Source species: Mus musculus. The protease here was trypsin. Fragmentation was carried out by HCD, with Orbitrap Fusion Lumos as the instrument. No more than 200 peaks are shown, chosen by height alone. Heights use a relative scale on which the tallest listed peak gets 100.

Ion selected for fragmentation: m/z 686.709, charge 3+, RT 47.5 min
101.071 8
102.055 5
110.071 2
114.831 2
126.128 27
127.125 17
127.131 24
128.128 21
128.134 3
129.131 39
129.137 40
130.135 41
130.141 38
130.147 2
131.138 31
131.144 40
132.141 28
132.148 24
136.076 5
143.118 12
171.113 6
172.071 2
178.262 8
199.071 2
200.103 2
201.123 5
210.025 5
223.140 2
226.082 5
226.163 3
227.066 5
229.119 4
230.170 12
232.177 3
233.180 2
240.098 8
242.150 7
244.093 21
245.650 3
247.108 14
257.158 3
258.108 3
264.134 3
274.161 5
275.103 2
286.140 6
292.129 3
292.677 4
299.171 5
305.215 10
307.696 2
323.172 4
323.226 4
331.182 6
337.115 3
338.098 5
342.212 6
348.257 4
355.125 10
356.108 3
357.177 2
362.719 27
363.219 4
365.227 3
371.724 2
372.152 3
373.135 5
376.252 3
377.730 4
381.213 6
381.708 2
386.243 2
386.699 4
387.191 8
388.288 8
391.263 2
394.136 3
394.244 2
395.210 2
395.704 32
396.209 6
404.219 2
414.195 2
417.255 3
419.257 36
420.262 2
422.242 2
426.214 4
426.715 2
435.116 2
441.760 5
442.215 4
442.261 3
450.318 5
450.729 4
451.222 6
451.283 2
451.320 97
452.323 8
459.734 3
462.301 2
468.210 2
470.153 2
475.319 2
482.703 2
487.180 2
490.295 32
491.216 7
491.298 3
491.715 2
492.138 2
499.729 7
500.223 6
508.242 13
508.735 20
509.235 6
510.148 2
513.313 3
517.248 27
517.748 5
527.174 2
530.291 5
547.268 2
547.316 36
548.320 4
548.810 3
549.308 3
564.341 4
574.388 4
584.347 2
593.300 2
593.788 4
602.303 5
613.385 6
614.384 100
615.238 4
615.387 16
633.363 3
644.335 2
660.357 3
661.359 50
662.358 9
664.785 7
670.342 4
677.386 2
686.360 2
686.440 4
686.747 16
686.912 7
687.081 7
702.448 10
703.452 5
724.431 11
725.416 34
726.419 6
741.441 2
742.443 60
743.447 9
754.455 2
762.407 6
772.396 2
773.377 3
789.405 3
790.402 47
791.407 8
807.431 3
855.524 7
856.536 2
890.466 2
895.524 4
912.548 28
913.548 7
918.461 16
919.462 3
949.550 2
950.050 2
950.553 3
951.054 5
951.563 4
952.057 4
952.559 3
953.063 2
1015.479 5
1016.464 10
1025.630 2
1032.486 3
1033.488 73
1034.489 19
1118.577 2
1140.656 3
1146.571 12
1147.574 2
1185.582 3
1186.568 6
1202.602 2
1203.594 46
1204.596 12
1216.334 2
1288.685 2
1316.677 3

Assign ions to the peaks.
451.320 [y(1)]; 226.163 [y(1)(2+)]; 614.384 [y(2)]; 307.696 [y(2)(2+)]; 742.443 [y(3)]; 371.724 [y(3)(2+)]; 855.524 [y(4)]; 912.548 [y(5)]; 1025.630 [y(6)]; 1140.656 [y(7)]; 419.257 [b(1)]; 490.295 [b(2)]; 547.316 [b(3)]; 661.359 [b(4)]; 790.402 [b(5)]; 918.461 [b(6)]; 1033.488 [b(7)]; 1146.571 [b(8)]; 1203.594 [b(9)]; 1316.677 [b(10)]; 724.431 [y(3)-H2O]; 725.416 [y(3)-NH3]; 895.524 [y(5)-NH3]; 530.291 [b(3)-NH3]; 644.335 [b(4)-NH3]; 772.396 [b(5)-H2O]; 773.377 [b(5)-NH3]; 1015.479 [b(7)-H2O]; 1016.464 [b(7)-NH3]; 1185.582 [b(9)-H2O]; 1186.568 [b(9)-NH3]; 391.263 [a(1)]; 462.301 [a(2)]; 633.363 [a(4)]; 762.407 [a(5)]; 890.466 [a(6)]; 1118.577 [a(8)]; 1288.685 [a(10)]; 143.118 [internal LG-CO]; 171.113 [internal LG]; 172.071 [internal GN]; 201.123 [internal DL-CO]; 226.082 [internal NE-H2O]; 229.119 [internal DL]; 240.098 [internal EQ-H2O]; 242.150 [internal IQ]; 244.093 [internal NE]; 258.108 [internal EQ]; 264.134 [internal QY-CO]; 286.140 [internal DLG]; 292.129 [internal QY]; 299.171 [internal GIQ]; 355.125 [internal EQD-H2O]; 357.177 [internal QDL]; 372.152 [internal NEQ]; 373.135 [internal EQD]; 414.195 [internal QDLG]; 487.180 [internal NEQD]; 101.071 [Q immonium]; 102.055 [E immonium]; 136.076 [Y immonium]; 305.215 [tag ion]; 126.128 [reporter]; 127.125 [reporter]; 127.131 [reporter]; 128.128 [reporter]; 128.134 [reporter]; 129.131 [reporter]; 129.137 [reporter]; 130.135 [reporter]; 130.141 [reporter]; 130.147 [reporter]; 131.138 [reporter]; 131.144 [reporter]; 132.141 [reporter]; 132.148 [reporter]; 420.262 [b(1) isotope]; 452.323 [y(1) isotope]; 491.298 [b(2) isotope]; 548.320 [b(3) isotope]; 615.387 [y(2) isotope]; 662.358 [b(4) isotope]; 726.419 [y(3)-NH3 isotope]; 743.447 [y(3) isotope]; 791.407 [b(5) isotope]; 913.548 [y(5) isotope]; 919.462 [b(6) isotope]; 1034.489 [b(7) isotope]; 1147.574 [b(8) isotope]; 1204.596 [b(9) isotope]

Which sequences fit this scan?
[TMTpro]-NAGNEQDLGIQYK[TMTpro]
Estimated probability: 0.99
Could also be: n/a

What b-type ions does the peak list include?
b1, b2, b3, b4, b5, b6, b7, b8, b9 and b10.